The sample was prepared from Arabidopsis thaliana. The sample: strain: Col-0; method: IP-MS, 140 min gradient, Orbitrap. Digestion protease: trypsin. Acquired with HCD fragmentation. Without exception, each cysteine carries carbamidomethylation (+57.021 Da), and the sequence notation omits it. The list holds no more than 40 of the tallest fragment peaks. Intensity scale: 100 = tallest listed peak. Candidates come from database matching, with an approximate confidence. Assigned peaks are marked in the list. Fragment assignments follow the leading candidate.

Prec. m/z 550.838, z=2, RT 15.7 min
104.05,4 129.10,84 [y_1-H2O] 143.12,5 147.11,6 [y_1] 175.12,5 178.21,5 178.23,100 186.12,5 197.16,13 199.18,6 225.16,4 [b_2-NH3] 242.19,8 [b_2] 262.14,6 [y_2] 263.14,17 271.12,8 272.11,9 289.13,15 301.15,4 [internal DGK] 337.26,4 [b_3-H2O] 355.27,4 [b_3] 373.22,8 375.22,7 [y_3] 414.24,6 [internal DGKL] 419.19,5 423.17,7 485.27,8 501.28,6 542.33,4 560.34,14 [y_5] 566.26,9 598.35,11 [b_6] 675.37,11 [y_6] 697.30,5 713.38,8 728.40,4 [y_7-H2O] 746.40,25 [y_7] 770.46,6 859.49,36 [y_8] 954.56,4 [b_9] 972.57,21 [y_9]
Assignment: KLIADGKLDK (99%)
Monoisotopic mass: 1099.6601 Da | Observed mass: 1099.661 Da